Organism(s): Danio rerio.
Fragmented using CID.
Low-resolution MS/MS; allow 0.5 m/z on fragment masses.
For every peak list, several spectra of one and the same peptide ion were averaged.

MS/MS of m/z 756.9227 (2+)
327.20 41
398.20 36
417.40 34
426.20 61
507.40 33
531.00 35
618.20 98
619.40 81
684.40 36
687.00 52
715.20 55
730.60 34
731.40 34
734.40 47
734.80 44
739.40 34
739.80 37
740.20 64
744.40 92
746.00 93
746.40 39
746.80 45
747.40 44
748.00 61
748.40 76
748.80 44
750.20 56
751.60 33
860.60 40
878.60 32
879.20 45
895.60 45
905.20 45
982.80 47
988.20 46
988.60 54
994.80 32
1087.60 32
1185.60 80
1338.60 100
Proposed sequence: GLGVVVQELSNELR (99%)
Elemental formula: C65H113N19O22
Cleavages seen: 7 of 13
Order not shown by the fragments: G1-V4, E8-L9, S10-N11, E12-L13
Assignments:
327.20 → b4
417.40 → y3
426.20 → b5
618.20 → y5
748.00 → precursor-H2O(2+)
860.60 → y7
895.60 → b9
988.60 → y8
1087.60 → y9
1338.60 → b13